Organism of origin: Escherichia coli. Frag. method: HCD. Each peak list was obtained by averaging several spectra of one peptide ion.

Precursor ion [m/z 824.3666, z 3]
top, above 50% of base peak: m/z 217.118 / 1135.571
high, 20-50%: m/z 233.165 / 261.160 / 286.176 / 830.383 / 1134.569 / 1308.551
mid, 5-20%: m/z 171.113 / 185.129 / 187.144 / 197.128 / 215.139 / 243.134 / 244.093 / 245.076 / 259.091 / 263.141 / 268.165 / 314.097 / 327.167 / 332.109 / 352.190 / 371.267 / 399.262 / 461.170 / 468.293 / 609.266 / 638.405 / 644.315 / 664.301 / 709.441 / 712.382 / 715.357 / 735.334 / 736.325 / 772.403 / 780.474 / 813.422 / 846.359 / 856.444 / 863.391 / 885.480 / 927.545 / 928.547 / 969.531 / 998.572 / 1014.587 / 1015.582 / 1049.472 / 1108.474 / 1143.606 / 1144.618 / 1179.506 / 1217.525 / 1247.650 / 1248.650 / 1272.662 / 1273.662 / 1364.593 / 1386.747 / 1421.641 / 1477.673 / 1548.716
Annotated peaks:
664.301  y5
735.334  y6 +A
644.315  b5
715.357  b6 +A
830.383  b7 +D
1108.474  b9 +YD
1179.506  b10 +A
1308.551  b11 +E
1421.641  b12 +L
846.359  y7-H2O
736.325  y6 iso1
Peptide candidates: {"REMNIADYDAELWQ[Deamidated]AMEQEK": 0.80, "REMN[Deamidated]IADYDAELWQAMEQEK": 0.05}
Source protein: Serine hydroxymethyltransferase (glyA, P0A825)
Protein's organism: Escherichia coli